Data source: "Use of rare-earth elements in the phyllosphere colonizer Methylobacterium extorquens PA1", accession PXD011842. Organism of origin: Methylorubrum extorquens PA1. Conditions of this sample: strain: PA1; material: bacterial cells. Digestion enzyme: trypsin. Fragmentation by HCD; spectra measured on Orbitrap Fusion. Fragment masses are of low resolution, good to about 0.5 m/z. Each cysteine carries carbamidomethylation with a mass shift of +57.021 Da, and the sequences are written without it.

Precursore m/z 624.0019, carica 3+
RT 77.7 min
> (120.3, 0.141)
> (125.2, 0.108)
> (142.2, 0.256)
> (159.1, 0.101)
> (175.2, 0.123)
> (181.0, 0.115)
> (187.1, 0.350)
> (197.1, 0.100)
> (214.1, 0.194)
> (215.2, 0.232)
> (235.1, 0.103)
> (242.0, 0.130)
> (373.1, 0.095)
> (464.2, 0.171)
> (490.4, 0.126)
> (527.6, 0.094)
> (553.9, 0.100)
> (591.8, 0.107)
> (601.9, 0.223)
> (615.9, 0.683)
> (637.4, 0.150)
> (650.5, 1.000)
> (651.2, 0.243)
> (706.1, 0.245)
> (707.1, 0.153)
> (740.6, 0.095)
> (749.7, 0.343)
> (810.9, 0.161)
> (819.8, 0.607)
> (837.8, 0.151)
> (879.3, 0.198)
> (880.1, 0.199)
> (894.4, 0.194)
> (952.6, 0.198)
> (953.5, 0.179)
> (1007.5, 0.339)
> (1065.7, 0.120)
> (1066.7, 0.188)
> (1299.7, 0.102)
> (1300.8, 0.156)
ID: LTGTPTPHIDTVFALMR
Estimated probability: 99%
Mods: none
Calculated monoisotopic mass: 1868.9819 Da
Precursor mass error: +1.1 ppm
Intensity explained: 41%
Bond coverage: 10 of 16
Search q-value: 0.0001
Taxon: Methylorubrum extorquens
Measured neutral mass: 1868.984 Da
Residues the ladder does not order: G3-T4, P5-T6, D10-V12, A14-M16
Explained peaks: 650.5 y11 2+, 187.1 a2, 749.7 y13 2+, 215.2 b2, 601.9 y10 2+, 879.3 y16 2+, 952.6 y8, 637.4 y5, 120.3 imm(F), 490.4 y4, 175.2 y1, 1065.7 y9, 1299.7 y11, 197.1 b2-H2O, 740.6 y13-H2O 2+